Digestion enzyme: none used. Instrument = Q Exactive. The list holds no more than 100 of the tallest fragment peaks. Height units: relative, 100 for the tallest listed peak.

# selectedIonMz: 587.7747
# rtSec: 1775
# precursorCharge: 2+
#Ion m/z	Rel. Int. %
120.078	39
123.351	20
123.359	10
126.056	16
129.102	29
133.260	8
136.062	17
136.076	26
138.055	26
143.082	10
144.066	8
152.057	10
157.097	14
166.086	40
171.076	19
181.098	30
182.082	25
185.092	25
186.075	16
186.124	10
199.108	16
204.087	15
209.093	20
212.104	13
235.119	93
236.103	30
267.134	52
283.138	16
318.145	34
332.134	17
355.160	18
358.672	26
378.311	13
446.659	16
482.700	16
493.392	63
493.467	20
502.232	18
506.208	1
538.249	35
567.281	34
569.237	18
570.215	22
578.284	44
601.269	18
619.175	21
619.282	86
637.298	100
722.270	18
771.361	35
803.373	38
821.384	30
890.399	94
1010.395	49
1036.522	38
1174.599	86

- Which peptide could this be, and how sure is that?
  HPTEATPSSTF
Conf.: 0.99
Also possible: none

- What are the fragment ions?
  120.078 immonium F; 166.086 y1; 235.119 b2; 267.134 y2; 358.672 b7-H2O^2+; 538.249 y5; 619.282 b6-H2O; 637.298 b6; 803.373 b8-H2O; 821.384 b8; 890.399 b9-H2O

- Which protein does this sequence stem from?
  Oxidation resistance protein 1 (OXR1, Q8N573), residues 181 to 191.